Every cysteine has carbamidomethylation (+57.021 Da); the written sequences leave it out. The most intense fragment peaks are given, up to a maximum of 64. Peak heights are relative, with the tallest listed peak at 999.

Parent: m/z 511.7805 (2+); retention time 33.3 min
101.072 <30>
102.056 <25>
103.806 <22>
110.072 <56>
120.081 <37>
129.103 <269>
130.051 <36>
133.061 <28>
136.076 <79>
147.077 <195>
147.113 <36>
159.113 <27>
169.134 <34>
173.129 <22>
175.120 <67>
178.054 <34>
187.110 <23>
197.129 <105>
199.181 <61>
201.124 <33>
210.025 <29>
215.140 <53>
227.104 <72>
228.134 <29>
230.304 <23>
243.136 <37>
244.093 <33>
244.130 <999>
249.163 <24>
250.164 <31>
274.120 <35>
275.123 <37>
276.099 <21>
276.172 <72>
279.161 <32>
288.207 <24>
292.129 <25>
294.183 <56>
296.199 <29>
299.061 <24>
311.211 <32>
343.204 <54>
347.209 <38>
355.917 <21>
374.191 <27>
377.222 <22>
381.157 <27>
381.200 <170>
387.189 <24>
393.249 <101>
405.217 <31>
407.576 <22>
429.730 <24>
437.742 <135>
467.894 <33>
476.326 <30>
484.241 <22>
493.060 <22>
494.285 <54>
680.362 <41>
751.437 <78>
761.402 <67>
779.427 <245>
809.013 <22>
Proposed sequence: KEEPPVVPQ
Assignment confidence: confident
Formula: C46H75N11O15; Mass error: +2.0 ppm; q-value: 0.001; Source protein: BAT2 N-terminal domain-containing protein (AXG93_1487s1160, A0A176WN51); Measured neutral mass: 1021.546 Da; Cleavage: one end was not made by the enzyme; Residues the ladder does not order: K1-E3, P5-V6
Fragment annotation:
244.130 y2
779.427 b7
147.077 y1
393.249 PPVV internal
751.437 a7
227.104 y2-NH3
294.183 PPV internal
680.362 b6
130.051 y1-NH3
101.072 Q immonium
296.199 PVV internal
102.056 E immonium
387.189 b3
484.241 b4

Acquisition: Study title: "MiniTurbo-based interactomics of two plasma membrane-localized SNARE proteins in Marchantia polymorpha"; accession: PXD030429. The material is from Marchantia polymorpha. Enzyme: trypsin. Setup: Q Exactive, HCD.